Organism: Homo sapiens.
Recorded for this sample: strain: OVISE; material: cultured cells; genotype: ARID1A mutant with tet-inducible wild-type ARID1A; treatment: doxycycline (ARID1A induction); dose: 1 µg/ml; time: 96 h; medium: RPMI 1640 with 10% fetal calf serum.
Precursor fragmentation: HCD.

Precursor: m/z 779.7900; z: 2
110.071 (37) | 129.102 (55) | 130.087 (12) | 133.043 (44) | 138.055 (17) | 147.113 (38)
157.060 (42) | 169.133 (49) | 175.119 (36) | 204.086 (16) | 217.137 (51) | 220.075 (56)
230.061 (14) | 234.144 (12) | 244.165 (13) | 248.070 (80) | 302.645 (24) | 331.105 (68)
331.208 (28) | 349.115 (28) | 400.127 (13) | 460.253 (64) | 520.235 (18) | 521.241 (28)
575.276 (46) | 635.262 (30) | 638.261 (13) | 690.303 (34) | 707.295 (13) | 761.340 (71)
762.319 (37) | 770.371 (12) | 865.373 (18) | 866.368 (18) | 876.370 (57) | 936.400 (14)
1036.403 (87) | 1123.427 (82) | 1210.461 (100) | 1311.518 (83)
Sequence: C[+57.0215]STSSC[+57.0215]DADDEGVR
ID confidence: 99%
Modified residues: carbamidomethylation on C1 and carbamidomethylation on C6
Calculated monoisotopic mass: 1557.5672 Da
Error: -1.1 ppm
Cleavages seen: 11 of 13
Source protein: Leucine carboxyl methyltransferase 1 (LCMT1, Q9UIC8)
Location: 14-27
Taxon: Homo sapiens
Observed mass: 1557.565 Da
Residues whose order the peaks leave open: C1-S2, G12-V13
Assignments: 133.043: a(1) | 175.119: y(1) | 220.075: a(2) | 230.061: b(2)-18 | 248.070: b(2) | 331.105: b(3)-18 | 331.208: y(3) | 349.115: b(3) | 460.253: y(4) | 575.276: y(5) | 690.303: y(6) | 761.340: y(7) | 876.370: y(8) | 1036.403: y(9) | 1123.427: y(10) | 1210.461: y(11) | 1311.518: y(12)